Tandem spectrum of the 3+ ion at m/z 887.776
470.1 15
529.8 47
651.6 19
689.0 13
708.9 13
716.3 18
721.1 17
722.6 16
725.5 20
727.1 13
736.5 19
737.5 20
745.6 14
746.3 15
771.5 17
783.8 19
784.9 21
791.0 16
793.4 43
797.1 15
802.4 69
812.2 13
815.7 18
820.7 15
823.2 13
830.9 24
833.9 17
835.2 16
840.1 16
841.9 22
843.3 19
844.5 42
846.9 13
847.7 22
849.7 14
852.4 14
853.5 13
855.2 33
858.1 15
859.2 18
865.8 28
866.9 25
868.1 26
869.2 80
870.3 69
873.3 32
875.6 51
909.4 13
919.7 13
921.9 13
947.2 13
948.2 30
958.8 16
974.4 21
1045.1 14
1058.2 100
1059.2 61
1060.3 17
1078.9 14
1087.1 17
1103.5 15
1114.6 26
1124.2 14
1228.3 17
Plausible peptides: {"DASTIKVEGPPPPSGGLPGTENADQAR": "70%"}
Neutral mass: 2660.306 Da
Peaks accounted for:
y10 1058.2
b17(2+) 802.4
y10+i 1059.2
y10(2+) 529.8
b8 844.5
y16(2+) 783.8
b23(2+) 1087.1
b14(2+) 689.0
y19(2+) 909.4

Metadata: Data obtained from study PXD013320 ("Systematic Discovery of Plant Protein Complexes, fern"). The sample was taken from Ceratopteris richardii. Experimental condition: run type: fraction series; material: frond extract; extract: native extract, size exclusion chromatography. Digestion protease: trypsin. Analysis was carried out on Orbitrap Fusion. Fragment masses are of low resolution, good to about 0.5 m/z.